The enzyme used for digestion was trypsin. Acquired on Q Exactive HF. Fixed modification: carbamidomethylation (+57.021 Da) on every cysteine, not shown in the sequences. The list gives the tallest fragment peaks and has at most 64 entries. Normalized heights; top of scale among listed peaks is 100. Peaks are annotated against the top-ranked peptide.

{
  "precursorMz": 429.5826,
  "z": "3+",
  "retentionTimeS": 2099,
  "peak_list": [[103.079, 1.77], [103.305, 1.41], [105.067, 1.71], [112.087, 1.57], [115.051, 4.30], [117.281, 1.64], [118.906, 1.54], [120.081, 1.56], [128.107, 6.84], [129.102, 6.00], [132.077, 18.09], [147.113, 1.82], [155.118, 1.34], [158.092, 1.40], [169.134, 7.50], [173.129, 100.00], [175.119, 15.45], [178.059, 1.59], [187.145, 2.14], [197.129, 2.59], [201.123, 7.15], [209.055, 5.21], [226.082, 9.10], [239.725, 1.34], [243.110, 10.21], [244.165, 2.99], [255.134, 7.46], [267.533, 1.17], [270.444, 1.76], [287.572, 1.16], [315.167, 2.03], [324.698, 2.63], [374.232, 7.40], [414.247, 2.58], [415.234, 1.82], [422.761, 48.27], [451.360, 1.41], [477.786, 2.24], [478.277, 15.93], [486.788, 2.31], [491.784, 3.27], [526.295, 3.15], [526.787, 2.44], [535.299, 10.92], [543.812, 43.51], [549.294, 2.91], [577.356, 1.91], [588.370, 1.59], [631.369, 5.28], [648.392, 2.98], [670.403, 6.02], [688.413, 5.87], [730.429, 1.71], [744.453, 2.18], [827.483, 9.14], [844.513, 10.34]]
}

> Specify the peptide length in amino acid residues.
The peptide has 11 residues.

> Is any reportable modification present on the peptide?
No, none to report.

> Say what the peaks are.
112.087: immonium R-NH3, 120.081: immonium F, 158.092: y1-NH3, 169.134: internal-PV-CO, 173.129: a2, 175.119: y1, 197.129: internal-PV, 201.123: b2, 243.110: internal-NQ, 315.167: b3, 324.698: y5(2+), 374.232: y6(2+), 414.247: y7-NH3(2+), 415.234: internal-PVAF, 422.761: y7(2+), 478.277: y8-NH3(2+), 486.788: y8(2+), 535.299: y9-NH3(2+), 543.812: y9(2+), 577.356: y4, 631.369: y5-NH3, 648.392: y5, 670.403: internal-PVAFVR, 730.429: y6-NH3, 827.483: y7-NH3, 844.513: y7

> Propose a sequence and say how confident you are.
{"SINQPVAFVRR": "99%"}

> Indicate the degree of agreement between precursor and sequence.
Computed m/z 429.5824, giving +0.4 ppm error.

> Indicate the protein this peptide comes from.
SRA stem-loop-interacting RNA-binding protein, mitochondrial (SLIRP, Q9GZT3), residues 15 to 25.

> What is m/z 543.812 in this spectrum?
m/z 543.812 is y9(2+): the last 9 residues (NQPVAFVRR), charge 2+.